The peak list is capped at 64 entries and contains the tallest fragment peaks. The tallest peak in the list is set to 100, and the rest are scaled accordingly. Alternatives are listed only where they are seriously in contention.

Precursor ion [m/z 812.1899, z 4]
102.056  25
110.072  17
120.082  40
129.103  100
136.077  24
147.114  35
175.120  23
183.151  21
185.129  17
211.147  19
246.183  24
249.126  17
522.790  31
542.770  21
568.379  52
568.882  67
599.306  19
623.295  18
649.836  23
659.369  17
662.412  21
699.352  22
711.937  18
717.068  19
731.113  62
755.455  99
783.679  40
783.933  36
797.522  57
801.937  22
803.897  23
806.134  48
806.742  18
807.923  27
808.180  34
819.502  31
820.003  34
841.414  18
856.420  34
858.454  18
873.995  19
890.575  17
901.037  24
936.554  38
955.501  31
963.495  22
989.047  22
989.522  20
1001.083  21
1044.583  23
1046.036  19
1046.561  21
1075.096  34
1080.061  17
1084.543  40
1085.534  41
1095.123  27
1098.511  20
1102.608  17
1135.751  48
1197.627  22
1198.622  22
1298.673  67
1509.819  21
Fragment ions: {"Imm-E": 102.06, "Imm-F": 120.08, "Imm-Y": 136.08, "y_1+": 175.12, "b_10++": 623.30, "y_12++": 662.41, "y_13++": 711.94, "y_14++": 755.46, "precursor-NH3++++": 807.92, "precursor-NH3++++ isotope": 808.18, "y_15++": 819.50, "y_15++ isotope": 820.00, "b_7+": 841.41, "y_16++": 901.04, "y_17++": 936.55, "y_18++": 1001.08, "b_9+": 1098.51}
Peptide: DRLPTEEEQFEAYKSVLATMAPRPVVIR
How sure: strong, 90%
Could also be: none
PTMs: none
Error: +12.0 ppm
Matched intensity: 27%
Backbone bonds with an ion: 10 of 27
From protein: Phosphoenolpyruvate-protein phosphotransferase (DEACI_0757, A0A8S0XV93)
Protein positions: 300-327
Species: Acididesulfobacillus acetoxydans
Another precursor seems to contribute: AGDLRVEDVELTPLKPLEVLVK, 3+, precursor 811.81. Ions: y_1+ 147.11, y_2+ 246.18, y_7+ 797.52, b_8+ 856.42, y_10+ 1135.75, b_11+ 1197.63, b_12+ 1298.67

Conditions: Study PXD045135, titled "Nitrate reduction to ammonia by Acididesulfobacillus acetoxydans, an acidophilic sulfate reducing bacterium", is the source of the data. Organism(s): Acididesulfobacillus acetoxydans. Sample conditions: strain: DSM 29876; material: cells; medium: anoxic basal medium with glycerol and yeast extract; time: mid-exponential phase; treatment: nitrate as electron acceptor (20 mM nitrate). The proteins underwent trypsin digestion. Spectra were recorded on Orbitrap Exploris 480 using HCD fragmentation.